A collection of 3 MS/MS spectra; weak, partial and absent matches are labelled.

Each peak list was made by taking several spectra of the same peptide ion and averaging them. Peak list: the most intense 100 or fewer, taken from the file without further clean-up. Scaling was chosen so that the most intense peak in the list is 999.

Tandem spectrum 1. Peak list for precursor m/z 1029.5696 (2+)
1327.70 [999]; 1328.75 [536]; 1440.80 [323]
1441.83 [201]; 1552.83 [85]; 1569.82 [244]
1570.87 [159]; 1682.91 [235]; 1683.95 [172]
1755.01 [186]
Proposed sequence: [+304.2054]-AIELPNAMENAGAALIR
Confidence: 0.90
Assignments:
1327.70 → y13
1328.75 → y13 iso1
1440.80 → y14
1552.83 → y15-NH3
1569.82 → y15
1570.87 → y15 iso1
1682.91 → y16
1683.95 → y16 iso1

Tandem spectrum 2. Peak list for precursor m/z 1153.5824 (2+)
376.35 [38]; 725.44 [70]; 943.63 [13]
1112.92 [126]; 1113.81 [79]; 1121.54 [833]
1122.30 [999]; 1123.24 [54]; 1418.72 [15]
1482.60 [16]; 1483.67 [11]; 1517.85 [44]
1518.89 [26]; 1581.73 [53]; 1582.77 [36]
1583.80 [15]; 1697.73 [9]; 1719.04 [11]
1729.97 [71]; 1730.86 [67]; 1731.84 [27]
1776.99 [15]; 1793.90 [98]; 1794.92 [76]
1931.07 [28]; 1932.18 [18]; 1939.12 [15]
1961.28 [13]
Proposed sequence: [+304.2054]-AHPDVFNM[+15.9949]MLQILEDGR
Confidence: 0.45
Other possibilities: [+304.2054]-AHPDVFNMM[+15.9949]LQILEDGR (prob. 0.45)
Assignments under the best match:
376.35 → b1
725.44 → b4
1581.73 → y13
1582.77 → y13 iso1
1793.90 → y15
1794.92 → y15 iso1
1931.07 → y16
1932.18 → y16 iso1

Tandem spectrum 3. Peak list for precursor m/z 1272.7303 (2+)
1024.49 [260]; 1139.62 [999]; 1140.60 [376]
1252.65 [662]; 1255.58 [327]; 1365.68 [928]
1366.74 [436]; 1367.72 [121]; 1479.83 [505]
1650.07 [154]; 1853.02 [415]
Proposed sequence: [+304.2054]-VNFTEEDLLINFLAAVK[+304.2054]
Confidence: 0.90
Assignments:
1024.49 → b6
1139.62 → b7
1140.60 → b7 iso1
1252.65 → b8
1365.68 → b9
1366.74 → b9 iso1
1650.07 → y12
1853.02 → b13

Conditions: Organism(s): Arabidopsis thaliana. Fragmentation mode: CID. Fragment masses are of low resolution, good to about 0.5 m/z.